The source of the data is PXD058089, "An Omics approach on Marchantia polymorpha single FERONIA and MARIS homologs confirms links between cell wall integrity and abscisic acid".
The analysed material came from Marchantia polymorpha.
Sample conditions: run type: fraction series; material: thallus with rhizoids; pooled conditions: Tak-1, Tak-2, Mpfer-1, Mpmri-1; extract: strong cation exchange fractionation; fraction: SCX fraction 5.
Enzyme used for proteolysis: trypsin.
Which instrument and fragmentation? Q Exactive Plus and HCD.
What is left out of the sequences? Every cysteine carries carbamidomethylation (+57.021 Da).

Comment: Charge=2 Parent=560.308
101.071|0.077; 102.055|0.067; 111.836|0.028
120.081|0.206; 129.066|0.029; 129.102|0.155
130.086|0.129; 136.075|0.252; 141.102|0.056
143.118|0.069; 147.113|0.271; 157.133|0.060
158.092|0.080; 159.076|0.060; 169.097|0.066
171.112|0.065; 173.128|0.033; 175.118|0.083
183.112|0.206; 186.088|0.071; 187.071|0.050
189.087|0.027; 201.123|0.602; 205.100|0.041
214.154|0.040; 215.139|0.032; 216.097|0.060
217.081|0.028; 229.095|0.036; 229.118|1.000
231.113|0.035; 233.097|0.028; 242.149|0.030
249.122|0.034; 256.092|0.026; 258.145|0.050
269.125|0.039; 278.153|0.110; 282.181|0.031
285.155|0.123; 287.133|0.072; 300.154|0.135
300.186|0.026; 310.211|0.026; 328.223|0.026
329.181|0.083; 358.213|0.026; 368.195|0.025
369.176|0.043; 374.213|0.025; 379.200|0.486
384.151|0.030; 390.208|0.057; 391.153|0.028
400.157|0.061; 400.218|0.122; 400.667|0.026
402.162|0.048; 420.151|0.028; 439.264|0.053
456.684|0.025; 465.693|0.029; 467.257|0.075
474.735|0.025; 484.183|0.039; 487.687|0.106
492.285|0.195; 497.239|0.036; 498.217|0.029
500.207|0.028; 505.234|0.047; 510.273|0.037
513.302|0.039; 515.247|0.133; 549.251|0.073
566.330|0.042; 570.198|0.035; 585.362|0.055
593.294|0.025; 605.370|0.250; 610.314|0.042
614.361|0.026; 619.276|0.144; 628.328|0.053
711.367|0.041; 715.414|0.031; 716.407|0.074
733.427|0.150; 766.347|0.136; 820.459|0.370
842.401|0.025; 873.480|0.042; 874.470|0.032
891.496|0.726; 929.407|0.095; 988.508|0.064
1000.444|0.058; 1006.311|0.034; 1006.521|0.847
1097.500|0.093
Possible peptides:
#1 IDASQLITMK - confident
Elemental formula: C48H86N12O16S | Monoisotopic mass: 1118.6005 Da | Explained intensity: 67% | Cleavages seen: 9 of 9 | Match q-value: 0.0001 | Source protein: Large ribosomal subunit protein uL15/eL18 domain-containing protein (AXG93_2278s1090, A0A176WFP4) | Protein positions: 147-156 | Species: Marchantia polymorpha | Order not shown by the fragments: none
Peak annotations: 101.071 = immonium Q | 129.102 = y1-H2O | 130.086 = y1-NH3 | 147.113 = y1 | 159.076 = AS internal | 187.071 = DA internal | 201.123 = a2 | 205.100 = TM-CO internal | 214.154 = QL-CO internal | 215.139 = IT internal | 216.097 = SQ internal | 229.118 = b2 | 233.097 = TM internal | 242.149 = QL internal | 269.125 = ASQ-H2O internal | 278.153 = y2 | 287.133 = ASQ internal | 300.154 = b3 | 310.211 = LIT-H2O internal | 328.223 = LIT internal | 329.181 = SQL internal | 358.213 = y6-H2O++ | 369.176 = b4-H2O | 379.200 = y3 | 400.218 = ASQL internal | 402.162 = DASQ internal | 492.285 = y4 | 497.239 = b5-H2O | 498.217 = b5-NH3 | 515.247 = b5 | 605.370 = y5 | 610.314 = b6-H2O | 628.328 = b6 | 715.414 = y6-H2O | 716.407 = y6-NH3 | 733.427 = y6 | 820.459 = y7 | 873.480 = y8-H2O | 874.470 = y8-NH3 | 891.496 = y8 | 988.508 = y9-H2O | 1006.521 = y9